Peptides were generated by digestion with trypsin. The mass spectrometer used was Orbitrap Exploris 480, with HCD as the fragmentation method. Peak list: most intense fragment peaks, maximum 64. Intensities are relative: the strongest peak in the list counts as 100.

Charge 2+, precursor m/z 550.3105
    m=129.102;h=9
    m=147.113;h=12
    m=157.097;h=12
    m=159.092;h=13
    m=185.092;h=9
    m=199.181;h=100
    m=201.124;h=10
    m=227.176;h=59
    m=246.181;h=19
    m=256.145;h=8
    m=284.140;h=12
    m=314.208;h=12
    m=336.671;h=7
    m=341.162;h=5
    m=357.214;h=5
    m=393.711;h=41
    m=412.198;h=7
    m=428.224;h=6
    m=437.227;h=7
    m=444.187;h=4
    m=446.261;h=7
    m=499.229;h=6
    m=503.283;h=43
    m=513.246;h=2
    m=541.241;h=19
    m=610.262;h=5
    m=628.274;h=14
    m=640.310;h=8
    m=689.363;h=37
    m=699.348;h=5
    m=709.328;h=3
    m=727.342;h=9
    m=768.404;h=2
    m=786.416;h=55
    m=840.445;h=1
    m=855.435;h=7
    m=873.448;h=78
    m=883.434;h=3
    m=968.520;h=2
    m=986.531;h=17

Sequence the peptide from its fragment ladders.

The precursor m/z of 550.3105 at charge 2+ translates to a neutral mass of 1098.606 Da.

From a start of water plus a proton (19.018), the y ions read from the C-terminal end:
y1 147.113: +128.095 = K
y2 246.181: +99.068 = V
y4 446.261: +200.080 = a gap that could be A + E, or C + P
y5 503.283: +57.022 = G
y6 689.363: +186.080 = W
y7 786.416: +97.053 = P
y8 873.448: +87.032 = S
y9 986.531: +113.083 = L/I
From the final y ion to the full peptide (MH+): 113.08 = L/I

Starting from a proton (1.007), the b series reads from the N-terminus:
b2 227.176: +226.169 = a mass that would fit L/I + L/I
b3 314.208: +87.032 = S

These singly charged ions give only part of the sequence: LLSPWG{200.080}VK. I and L are not distinguished.

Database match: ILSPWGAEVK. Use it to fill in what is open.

The gap of 200.080 is AE, calculated 200.080.
Its calculated mass is 1098.607 Da, and the precursor gives 1098.606.

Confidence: near certain
Annotated peaks:
147.11,y1
246.18,y2
446.26,y4
503.28,y5
689.36,y6
786.42,y7
393.71,y7++
873.45,y8
437.23,y8++
986.53,y9
227.18,b2
314.21,b3
129.10,y1-H2O
357.21,y3-H2O
336.67,y6-NH3++
768.40,y7-H2O
855.44,y8-H2O
428.22,y8-H2O++
968.52,y9-H2O
199.18,a2
157.10,internal SP-CO
185.09,internal SP
201.12,internal LS
256.15,internal PW-CO
284.14,internal PW
341.16,internal PWG
412.20,internal PWGA
444.19,internal WGAE
541.24,internal PWGAE
640.31,internal PWGAEV
159.09,Imm-W